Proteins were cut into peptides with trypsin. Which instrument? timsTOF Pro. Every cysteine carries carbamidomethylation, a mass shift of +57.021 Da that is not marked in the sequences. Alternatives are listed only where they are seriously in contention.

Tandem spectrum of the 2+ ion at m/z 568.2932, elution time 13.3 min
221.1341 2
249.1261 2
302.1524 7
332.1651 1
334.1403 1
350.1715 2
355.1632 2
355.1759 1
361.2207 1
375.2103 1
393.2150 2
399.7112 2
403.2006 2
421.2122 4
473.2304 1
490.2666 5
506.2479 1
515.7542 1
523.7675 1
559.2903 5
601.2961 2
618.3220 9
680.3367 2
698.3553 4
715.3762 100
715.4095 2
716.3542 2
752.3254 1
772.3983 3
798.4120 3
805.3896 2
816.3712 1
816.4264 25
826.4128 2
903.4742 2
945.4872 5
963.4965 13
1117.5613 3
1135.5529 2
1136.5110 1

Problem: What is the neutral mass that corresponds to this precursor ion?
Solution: Computed: 1134.572 Da. Method: (m/z − 1.00728) × 2.

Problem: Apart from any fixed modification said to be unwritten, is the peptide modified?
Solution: No reportable modification.

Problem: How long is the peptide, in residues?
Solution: Its length is 10 residues.

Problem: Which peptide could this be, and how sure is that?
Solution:
1. ATFTPQEVSR, 0.99

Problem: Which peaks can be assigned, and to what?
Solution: 249.1261 (internal TF), 302.1524 (b3-H2O), 332.1651 (internal TFT-H2O), 350.1715 (internal TFT), 355.1632 (internal PQE), 361.2207 (y3), 393.2150 (a4), 399.7112 (y7-H2O++), 403.2006 (b4-H2O), 421.2122 (b4), 473.2304 (y4-NH3), 490.2666 (y4), 523.7675 (y9-H2O++), 559.2903 (precursor-H2O++), 601.2961 (y5-NH3), 618.3220 (y5), 698.3553 (y6-NH3), 715.3762 (y6), 798.4120 (y7-H2O), 816.4264 (y7), 945.4872 (y8-H2O), 963.4965 (y8)

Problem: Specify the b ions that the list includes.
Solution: b4.

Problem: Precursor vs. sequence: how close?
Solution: The m/z calculates to 568.2907, so the error is +4.3 ppm.